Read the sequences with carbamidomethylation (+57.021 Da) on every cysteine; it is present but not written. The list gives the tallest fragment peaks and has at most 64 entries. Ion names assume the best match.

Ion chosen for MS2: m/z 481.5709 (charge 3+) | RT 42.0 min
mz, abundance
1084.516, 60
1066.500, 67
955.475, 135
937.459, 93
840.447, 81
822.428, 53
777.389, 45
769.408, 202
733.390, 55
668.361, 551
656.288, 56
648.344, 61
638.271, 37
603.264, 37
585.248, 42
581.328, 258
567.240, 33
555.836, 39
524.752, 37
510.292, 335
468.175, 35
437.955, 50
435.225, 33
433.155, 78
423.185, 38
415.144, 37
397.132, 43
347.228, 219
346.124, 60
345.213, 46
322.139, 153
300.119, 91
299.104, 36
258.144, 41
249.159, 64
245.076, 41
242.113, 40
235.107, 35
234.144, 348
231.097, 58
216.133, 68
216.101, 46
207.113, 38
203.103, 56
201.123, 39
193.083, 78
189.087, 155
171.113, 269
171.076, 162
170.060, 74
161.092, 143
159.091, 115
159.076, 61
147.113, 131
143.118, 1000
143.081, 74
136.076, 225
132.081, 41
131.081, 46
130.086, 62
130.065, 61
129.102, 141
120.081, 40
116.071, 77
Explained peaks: {"y1": 147.113, "y2": 234.144, "y3": 347.228, "y4": 510.292, "y5": 581.328, "y6": 668.361, "y7": 769.408, "y8": 840.447, "y9": 955.475, "y10": 1084.516, "b2": 171.113, "b3": 258.144, "b6": 603.264, "y1-H2O": 129.102, "y1-NH3": 130.086, "y2-H2O": 216.133, "y8-H2O": 822.428, "y9-H2O": 937.459, "y10-H2O": 1066.500, "b6-H2O": 585.248, "b7-H2O": 656.288, "a2": 143.118, "internal SA-CO": 131.081, "internal SA": 159.076, "internal ST-CO": 161.092, "internal ST-H2O": 171.076, "internal ST": 189.087, "internal LS": 201.123, "internal TE-CO": 203.103, "internal AY-CO": 207.113, "internal TE": 231.097, "internal AY": 235.107, "internal ED": 245.076, "internal SAY": 322.139, "internal TED": 346.124, "internal TSAY": 423.185, "internal STED": 433.155, "internal SAYI": 435.225, "imm(Y)": 136.076}
Peptide: GLSTEDATSAYISK
Confidence in the match: 0.99
Modifications: none | Calculated mass: 1441.6937 Da | Error: -1.9 ppm | Intensity explained: 81% | Cleavages seen: 12 of 13 | Source protein: Acyl-CoA-binding domain-containing protein 7 (ACBD7, Q8N6N7) | Location: 65-78 | Protein's organism: Homo sapiens

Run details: Origin (species): Homo sapiens. Protease: trypsin. The peptide ions were fragmented by HCD.